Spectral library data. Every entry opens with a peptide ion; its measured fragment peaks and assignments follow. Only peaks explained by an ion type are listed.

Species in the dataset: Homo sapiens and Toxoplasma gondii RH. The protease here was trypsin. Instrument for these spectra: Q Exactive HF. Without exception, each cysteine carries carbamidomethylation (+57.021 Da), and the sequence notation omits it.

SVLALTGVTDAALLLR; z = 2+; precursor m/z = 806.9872
159.113 (int. 15) = a(2)
175.120 (int. 34) = y(1)
187.108 (int. 25) = b(2)
197.129 (int. 12) = internal LT-H2O
215.140 (int. 12) = internal LT
300.193 (int. 64) = b(3)
343.236 (int. 13) = a(4)
353.218 (int. 27) = b(4)-H2O
371.229 (int. 48) = b(4)
401.289 (int. 18) = y(3)
656.449 (int. 164) = y(6)
771.471 (int. 40) = y(7)
872.518 (int. 431) = y(8)
971.583 (int. 182) = y(9)
1028.612 (int. 849) = y(10)
1129.657 (int. 999) = y(11)
1242.743 (int. 390) = y(12)
1313.768 (int. 233) = y(13)
Probability correct: 0.99